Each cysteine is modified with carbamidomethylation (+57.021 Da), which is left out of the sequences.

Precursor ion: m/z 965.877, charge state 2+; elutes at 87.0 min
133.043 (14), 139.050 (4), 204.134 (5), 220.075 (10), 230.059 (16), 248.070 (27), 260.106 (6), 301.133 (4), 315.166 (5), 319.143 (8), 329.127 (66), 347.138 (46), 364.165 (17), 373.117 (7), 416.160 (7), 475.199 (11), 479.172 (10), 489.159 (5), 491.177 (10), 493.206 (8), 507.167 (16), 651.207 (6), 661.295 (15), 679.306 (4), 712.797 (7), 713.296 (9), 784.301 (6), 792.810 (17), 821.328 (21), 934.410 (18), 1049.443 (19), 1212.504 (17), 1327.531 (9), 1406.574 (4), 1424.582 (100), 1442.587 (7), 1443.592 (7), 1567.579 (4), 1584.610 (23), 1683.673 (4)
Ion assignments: none made
Putative peptide: no reliable match
Observed mass: 1929.739 Da

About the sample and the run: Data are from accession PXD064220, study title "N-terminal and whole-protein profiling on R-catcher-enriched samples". The sample derives from Homo sapiens. Sample details: material: cell line lysate, R-catcher-enriched proteins; treatment: R-catcher pull-down (N-terminal arginylation binder); extract: whole-protein tryptic digest, high-pH RPLC fractionated; fraction: high-pH fraction 04. Protease for the digest: trypsin. Run on Q Exactive, fragmented with HCD.